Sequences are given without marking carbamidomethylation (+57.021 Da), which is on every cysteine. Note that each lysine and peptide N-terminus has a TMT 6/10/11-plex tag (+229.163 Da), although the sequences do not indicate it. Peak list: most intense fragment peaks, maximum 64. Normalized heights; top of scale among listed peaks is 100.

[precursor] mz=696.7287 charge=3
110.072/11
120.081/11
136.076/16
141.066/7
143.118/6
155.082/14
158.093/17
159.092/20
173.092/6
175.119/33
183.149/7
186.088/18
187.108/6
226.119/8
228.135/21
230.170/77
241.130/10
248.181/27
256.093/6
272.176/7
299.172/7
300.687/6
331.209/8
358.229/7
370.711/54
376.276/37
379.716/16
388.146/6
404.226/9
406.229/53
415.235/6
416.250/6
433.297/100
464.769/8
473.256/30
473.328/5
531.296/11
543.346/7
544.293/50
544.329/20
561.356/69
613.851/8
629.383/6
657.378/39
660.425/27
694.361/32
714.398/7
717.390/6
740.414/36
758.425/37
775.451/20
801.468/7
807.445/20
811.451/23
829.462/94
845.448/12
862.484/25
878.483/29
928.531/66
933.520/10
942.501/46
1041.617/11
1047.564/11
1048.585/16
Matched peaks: 376.276 (y1 +K), 433.297 (y2 +G), 561.356 (y3 +Q), 660.425 (y4 +V), 775.451 (y5 +D), 862.484 (y6 +S), 933.520 (y7 +A), 1047.564 (y8 +N), 358.229 (b1 +Q), 473.256 (b2 +D), 544.293 (b3 +A), 657.378 (b4 +I), 758.425 (b5 +T), 829.462 (b6 +A), 928.531 (b7 +V), 1041.617 (b8 +I), 543.346 (y3-H2O), 544.329 (y3-NH3), 379.716 (y5-NH3²⁺), 740.414 (b5-H2O), 811.451 (b6-H2O), 629.383 (a4), 801.468 (a6), 155.082 (int TA-H2O), 158.093 (int NA-CO), 173.092 (int TA), 186.088 (int NA), 228.135 (int IN), 299.172 (int INA), 388.146 (int NASD), 230.170 (tag ion)
Top hit: QDAITAVINASDVQGK
P(correct): 99%
PTMs: only the fixed ones
Precursor error: +0.7 ppm
Explained intensity: 64%
Source protein: Allophycocyanin beta chain (apcB, P06113)
Location: 2-17
Order not shown by the fragments: none

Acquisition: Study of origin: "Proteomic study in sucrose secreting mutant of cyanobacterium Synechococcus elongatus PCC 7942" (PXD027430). Sampled organism(s): Synechococcus elongatus PCC 7942 = FACHB-805. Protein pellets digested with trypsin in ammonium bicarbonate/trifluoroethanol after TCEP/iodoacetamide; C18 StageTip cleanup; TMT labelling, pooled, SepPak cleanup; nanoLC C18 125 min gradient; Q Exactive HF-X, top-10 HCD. Conditions of this sample: strain: PCC 7942. The digesting enzyme was trypsin.